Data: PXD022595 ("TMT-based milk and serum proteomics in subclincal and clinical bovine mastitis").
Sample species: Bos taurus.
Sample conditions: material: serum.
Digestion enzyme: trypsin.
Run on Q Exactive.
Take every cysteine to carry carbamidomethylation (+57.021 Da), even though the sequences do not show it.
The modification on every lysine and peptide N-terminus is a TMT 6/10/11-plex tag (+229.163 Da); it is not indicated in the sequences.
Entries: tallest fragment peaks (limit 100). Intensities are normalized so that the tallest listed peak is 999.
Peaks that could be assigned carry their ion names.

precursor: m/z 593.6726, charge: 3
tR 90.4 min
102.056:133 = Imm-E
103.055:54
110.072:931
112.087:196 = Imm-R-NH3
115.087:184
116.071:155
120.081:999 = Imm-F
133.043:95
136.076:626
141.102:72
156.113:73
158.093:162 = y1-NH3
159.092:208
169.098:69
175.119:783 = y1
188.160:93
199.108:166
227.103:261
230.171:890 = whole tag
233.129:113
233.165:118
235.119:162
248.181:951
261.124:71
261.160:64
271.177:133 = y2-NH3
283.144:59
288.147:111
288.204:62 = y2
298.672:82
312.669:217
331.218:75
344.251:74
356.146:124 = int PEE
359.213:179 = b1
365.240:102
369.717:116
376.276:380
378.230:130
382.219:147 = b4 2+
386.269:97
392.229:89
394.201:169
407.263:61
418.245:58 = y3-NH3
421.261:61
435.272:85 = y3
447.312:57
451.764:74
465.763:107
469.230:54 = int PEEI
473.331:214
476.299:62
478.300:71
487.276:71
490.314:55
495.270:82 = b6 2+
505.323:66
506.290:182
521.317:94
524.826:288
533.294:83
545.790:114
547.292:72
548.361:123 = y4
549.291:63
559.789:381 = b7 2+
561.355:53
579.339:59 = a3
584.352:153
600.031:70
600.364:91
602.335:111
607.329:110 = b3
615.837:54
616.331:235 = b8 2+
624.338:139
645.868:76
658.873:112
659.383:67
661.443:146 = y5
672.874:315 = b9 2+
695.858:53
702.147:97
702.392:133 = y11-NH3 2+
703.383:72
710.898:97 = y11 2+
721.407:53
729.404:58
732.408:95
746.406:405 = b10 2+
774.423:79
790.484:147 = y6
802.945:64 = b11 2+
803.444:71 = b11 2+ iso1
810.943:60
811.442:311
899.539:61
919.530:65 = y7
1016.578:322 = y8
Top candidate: EFTRPEEIIFLR
Estimated confidence: 0.99
Elemental formula: C80[13C]4H132N19[15N]O22
Calculated monoisotopic mass: 1777.9930 Da
Explained intensity: 41%
Bond coverage: 10 of 11
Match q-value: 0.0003
Protein's organism: Bos taurus
Observed mass: 1777.996 Da
Order not fixed by the main ion series: F2-T3